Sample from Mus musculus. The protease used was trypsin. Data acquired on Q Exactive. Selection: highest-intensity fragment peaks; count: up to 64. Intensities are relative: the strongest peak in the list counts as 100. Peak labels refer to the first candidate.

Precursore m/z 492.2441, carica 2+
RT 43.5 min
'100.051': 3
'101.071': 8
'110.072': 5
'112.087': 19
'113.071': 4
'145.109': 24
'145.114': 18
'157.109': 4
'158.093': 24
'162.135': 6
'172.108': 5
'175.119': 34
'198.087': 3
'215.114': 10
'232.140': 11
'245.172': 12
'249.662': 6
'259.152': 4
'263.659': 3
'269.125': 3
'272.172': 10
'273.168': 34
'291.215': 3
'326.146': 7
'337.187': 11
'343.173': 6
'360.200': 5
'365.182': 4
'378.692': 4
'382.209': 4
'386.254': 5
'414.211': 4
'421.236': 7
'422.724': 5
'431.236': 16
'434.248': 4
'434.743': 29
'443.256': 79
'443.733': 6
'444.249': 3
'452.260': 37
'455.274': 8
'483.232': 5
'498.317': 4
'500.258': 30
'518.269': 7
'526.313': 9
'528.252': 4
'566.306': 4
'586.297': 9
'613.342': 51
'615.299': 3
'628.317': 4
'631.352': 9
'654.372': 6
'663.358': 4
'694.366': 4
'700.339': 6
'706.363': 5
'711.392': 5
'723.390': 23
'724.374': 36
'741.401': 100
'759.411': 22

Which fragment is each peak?
175.119 y1+ | 232.140 y2+ | 360.200 y3+ | 431.236 y4+ | 273.168 b1+ | 386.254 b2+ | 157.109 y1-H2O+ | 158.093 y1-NH3+ | 215.114 y2-NH3+ | 343.173 y3-NH3+ | 414.211 y4-NH3+ | 500.258 y5-H3PO4+ | 613.342 y6-H3PO4+ | 455.274 b3-H3PO4+ | 526.313 b4-H3PO4+ | 654.372 b5-H3PO4+ | 711.392 b6-H3PO4+ | 245.172 a1+ | 443.256 precursor-H3PO4++ | 101.071 immonium Q | 112.087 immonium R-NH3 | 145.109 tag ion

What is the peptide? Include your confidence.
(+144.10)-QIS(+79.97)AQGR - 99%

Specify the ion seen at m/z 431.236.
You are looking at y4+ at m/z 431.236, which corresponds to the last 4 residues (AQGR), charge 1+.

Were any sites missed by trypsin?
No.